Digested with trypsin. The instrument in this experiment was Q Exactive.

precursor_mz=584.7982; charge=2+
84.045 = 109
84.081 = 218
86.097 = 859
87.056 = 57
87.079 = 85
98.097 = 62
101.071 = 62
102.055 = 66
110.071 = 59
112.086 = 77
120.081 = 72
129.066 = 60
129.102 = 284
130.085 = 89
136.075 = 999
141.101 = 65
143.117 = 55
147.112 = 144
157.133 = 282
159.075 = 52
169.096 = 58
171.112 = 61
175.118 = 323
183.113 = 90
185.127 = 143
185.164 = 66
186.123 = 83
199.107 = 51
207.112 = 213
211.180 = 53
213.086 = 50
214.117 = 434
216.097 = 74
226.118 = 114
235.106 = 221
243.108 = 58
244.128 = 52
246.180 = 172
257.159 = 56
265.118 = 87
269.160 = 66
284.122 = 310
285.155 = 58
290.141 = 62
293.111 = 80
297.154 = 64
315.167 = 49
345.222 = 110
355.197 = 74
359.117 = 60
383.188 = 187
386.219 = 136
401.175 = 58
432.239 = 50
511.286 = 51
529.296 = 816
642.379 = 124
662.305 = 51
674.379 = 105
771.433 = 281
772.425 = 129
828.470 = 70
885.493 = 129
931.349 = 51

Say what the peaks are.
175.118 (y1 +R); 345.222 (y3 +VA); 674.379 (y6 +TLD); 771.433 (y7 +P); 386.219 (y7^2); 235.106 (b2 +YA); 207.112 (a2); 86.097 (imm L/I); 112.086 (imm R-NH3); 136.075 (imm Y)

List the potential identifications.
YAYPTLDVAR, probability 0.95

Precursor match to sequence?
The theoretical m/z is 584.8035, which gives an error of -9.0 ppm.